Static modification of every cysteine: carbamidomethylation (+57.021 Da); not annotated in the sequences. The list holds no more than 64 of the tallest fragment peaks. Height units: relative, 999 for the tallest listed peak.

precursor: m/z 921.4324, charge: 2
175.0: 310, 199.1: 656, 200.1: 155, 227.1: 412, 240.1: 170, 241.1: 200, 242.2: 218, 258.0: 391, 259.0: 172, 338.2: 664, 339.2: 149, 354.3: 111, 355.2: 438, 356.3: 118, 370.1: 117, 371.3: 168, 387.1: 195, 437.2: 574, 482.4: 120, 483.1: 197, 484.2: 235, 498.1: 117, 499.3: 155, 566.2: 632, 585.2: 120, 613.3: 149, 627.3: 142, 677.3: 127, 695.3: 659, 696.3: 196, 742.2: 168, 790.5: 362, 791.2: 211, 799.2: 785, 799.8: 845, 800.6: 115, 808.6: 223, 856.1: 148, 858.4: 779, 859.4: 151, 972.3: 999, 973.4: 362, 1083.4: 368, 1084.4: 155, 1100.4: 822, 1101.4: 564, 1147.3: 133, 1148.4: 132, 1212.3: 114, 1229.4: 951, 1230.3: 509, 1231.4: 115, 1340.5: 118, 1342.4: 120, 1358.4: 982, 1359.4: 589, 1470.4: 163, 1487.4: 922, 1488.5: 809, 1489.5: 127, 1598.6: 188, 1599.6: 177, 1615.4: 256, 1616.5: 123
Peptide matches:
1. LLQEEEQNYEEVYR	0.99
Formula: C80H120N20O30 | Share of listed intensity explained: 71% | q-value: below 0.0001 | From protein: S1 RNA binding domain protein (HMPREF0389_01731, E8RKC9) | Residues: 8-21 | Precursor neutral mass: 1840.850 Da | Order not shown by the fragments: none
Labelled peaks:
175.0 y1
199.1 a2
227.1 b2
338.2 y2
355.2 b3
356.3 b3 iso1
437.2 y3
484.2 b4
566.2 y4
585.2 a5
613.3 b5
677.3 y5-H2O
695.3 y5
696.3 y5 iso1
742.2 b6
808.6 y12++
858.4 y6
859.4 y6 iso1
972.3 y7
973.4 y7 iso1
1100.4 y8
1101.4 y8 iso1
1147.3 b9
1212.3 y9-NH3
1229.4 y9
1230.3 y9 iso1
1340.5 y10-H2O
1358.4 y10
1359.4 y10 iso1
1470.4 y11-NH3
1487.4 y11
1488.5 y11 iso1
1598.6 y12-NH3
1599.6 y12-NH3 iso1
1615.4 y12
1616.5 y12 iso1

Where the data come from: The sample originates from Filifactor alocis. Experimental condition: material: cells; medium: fastidious anaerobe agar; time: 3 days; extract: tryptic digest (PreOmics iST). Protease used: trypsin. The peptide ions were fragmented by HCD; the mass spectrometer was Orbitrap Fusion. Fragment masses are of low resolution, good to about 0.5 m/z.